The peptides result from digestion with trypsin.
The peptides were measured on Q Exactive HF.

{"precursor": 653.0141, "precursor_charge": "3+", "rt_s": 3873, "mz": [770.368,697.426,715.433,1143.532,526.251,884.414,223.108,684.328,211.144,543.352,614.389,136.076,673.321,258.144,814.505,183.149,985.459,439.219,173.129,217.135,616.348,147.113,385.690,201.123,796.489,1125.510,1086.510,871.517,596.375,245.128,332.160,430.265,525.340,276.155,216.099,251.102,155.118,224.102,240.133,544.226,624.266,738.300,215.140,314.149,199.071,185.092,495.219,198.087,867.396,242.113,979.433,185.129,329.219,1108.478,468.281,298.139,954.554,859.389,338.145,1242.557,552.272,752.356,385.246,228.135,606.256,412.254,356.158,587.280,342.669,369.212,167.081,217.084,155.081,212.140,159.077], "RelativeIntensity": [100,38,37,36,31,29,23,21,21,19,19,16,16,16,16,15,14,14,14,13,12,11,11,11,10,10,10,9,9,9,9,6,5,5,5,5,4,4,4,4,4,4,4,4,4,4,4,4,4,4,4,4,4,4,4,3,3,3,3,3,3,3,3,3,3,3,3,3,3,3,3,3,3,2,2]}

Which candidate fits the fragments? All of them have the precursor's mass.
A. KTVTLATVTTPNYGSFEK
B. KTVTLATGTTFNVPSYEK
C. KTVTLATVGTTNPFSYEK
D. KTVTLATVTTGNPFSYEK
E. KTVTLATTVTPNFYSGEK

C, which is KTVTLATVGTTNPFSYEK.

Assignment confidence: 0.99
Interpreted peaks:
- 136.076: Imm-Y
- 147.113: y1
- 159.077: internal-GT
- 173.129: internal-TV-CO
- 185.129: internal-LA
- 198.087: internal-TN-H2O
- 201.123: internal-TV
- 212.140: b2-H2O
- 215.140: internal-TL
- 216.099: internal-TN
- 217.135: internal-PF-CO
- 223.108: internal-SY-CO
- 245.128: internal-PF
- 251.102: internal-SY
- 258.144: y2-H2O
- 276.155: y2
- 314.149: internal-PFS-H2O
- 329.219: b3
- 332.160: internal-PFS
- 385.246: internal-VTLA
- 385.690: y6^2
- 412.254: b4-H2O
- 430.265: b4
- 439.219: y3
- 525.340: b5-H2O
- 526.251: y4
- 543.352: b5
- 596.375: b6-H2O
- 614.389: b6
- 624.266: internal-PFSYE
- 673.321: y5
- 697.426: b7-H2O
- 715.433: b7
- 752.356: y6-H2O
- 770.368: y6
- 796.489: b8-H2O
- 814.505: b8
- 867.396: y7-NH3
- 871.517: b9
- 884.414: y7
- 954.554: b10-H2O
- 985.459: y8
- 1086.510: y9
- 1125.510: y10-H2O
- 1143.532: y10